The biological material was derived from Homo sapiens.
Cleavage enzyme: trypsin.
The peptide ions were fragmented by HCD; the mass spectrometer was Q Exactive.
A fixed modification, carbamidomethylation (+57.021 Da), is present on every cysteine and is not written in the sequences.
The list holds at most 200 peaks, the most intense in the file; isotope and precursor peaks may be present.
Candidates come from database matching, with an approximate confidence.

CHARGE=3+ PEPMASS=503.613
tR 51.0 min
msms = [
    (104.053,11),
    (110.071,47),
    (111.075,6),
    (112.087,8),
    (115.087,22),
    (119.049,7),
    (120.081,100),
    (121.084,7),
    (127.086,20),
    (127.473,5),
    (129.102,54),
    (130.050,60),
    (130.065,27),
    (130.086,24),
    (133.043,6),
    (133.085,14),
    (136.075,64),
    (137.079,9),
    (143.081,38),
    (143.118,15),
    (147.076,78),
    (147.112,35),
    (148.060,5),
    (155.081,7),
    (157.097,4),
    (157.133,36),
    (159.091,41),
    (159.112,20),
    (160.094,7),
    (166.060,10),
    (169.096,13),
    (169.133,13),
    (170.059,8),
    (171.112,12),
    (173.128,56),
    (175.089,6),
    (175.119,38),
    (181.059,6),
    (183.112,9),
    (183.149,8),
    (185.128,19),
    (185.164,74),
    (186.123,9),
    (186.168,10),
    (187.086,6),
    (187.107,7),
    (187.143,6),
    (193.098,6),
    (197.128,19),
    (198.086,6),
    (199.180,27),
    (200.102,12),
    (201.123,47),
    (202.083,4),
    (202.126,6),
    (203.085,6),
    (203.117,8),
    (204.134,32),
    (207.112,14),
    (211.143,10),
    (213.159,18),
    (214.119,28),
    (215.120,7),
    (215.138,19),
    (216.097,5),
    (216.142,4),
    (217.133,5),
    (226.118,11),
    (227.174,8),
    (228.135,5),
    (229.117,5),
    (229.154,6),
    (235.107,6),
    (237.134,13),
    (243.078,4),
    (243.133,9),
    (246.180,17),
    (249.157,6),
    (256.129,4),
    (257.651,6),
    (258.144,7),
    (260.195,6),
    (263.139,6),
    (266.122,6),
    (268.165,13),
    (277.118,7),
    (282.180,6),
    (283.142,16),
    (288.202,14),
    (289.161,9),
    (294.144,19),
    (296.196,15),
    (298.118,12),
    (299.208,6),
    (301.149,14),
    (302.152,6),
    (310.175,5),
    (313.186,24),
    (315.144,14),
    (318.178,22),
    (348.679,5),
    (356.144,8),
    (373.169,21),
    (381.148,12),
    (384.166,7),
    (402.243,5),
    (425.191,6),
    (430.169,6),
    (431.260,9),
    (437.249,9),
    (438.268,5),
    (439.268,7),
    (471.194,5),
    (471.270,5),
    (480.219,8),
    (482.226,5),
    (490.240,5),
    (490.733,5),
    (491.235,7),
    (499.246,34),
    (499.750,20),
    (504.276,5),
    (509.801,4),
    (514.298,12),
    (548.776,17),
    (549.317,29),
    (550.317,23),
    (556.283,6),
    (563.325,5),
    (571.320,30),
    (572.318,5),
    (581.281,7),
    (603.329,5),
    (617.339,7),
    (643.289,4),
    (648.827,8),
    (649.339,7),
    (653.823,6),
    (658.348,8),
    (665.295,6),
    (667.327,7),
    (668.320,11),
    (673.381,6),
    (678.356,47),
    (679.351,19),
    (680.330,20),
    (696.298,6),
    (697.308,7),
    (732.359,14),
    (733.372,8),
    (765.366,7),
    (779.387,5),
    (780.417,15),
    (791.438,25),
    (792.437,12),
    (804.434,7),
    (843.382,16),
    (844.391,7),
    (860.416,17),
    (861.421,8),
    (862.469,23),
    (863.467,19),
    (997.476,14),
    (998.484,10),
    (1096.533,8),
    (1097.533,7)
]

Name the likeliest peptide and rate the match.
VLTVVHQDWLNGK, probability 99%

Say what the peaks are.
immonium H at 110.071; immonium H iso1 at 111.075; y1-H2O at 129.102; y1-NH3 at 130.086; y1 at 147.112; immonium W at 159.091; immonium W iso1 at 160.094; a2 at 185.164; y2-H2O at 186.123; a2 iso1 at 186.168; y2-NH3 at 187.107; y2 at 204.134; b2 at 213.159; b3-H2O at 296.196; y3-NH3 at 301.149; y3-NH3 iso1 at 302.152; y3 at 318.178; internal HQD at 381.148; internal QDW at 430.169; y4 at 431.260; internal TVVH at 437.249; internal VHQD at 480.219; y8-H2O 2+ at 490.240; y8-NH3 2+ at 490.733; y8 2+ at 499.246; y8 2+ iso1 at 499.750; y9 2+ at 548.776; y5 at 617.339; y11 2+ at 648.827; y6 at 732.359; y7-NH3 at 843.382; y7-NH3 iso1 at 844.391; y7 at 860.416; y7 iso1 at 861.421; y8 at 997.476; y8 iso1 at 998.484; y9 at 1096.533; y9 iso1 at 1097.533

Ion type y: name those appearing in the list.
y1, y2, y3, y4, y5, y6, y7, y8, y9 and y11.

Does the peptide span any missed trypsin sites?
None.